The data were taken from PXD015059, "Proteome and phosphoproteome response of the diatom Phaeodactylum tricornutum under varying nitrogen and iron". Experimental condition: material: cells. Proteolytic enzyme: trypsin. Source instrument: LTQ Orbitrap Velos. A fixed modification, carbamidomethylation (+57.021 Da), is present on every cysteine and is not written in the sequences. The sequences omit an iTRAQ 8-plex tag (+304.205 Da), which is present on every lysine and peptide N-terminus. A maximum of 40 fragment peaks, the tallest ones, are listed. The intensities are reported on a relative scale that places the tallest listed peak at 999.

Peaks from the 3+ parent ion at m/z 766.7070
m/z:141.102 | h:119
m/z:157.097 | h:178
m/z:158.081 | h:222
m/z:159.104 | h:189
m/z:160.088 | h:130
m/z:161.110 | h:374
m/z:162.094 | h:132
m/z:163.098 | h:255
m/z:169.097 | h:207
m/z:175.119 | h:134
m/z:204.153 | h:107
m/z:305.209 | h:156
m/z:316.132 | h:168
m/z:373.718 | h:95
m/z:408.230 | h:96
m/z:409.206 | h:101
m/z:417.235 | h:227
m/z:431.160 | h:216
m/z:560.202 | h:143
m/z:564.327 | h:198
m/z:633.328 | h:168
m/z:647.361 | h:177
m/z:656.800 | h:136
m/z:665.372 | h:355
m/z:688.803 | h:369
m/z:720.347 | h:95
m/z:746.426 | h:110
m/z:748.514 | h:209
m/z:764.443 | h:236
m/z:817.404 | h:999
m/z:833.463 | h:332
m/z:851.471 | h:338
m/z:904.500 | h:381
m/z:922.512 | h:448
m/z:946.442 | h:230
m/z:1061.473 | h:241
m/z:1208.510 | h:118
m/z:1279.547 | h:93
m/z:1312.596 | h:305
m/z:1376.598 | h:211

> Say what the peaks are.
175.119  y1 +R
720.347  y6
817.404  y7 +P
409.206  y7++
946.442  y8 +E
1061.473  y9 +D
1208.510  y10 +M(+15.99)
1279.547  y11 +A
1376.598  y12 +P
688.803  y12++
564.327  b3 +STA
665.372  b4 +T
764.443  b5 +V
851.471  b6 +S
922.512  b7 +A
1312.596  y12-CH4SO
656.800  y12-CH4SO++
647.361  b4-H2O
746.426  b5-H2O
833.463  b6-H2O
904.500  b7-H2O
141.102  int AP-CO
169.097  int AP
316.132  int PAM(+15.99)
431.160  int PAM(+15.99)D
560.202  int PAM(+15.99)DE

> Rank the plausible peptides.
{"STATVSAPAM(+15.99)DEPSESELR": 0.99}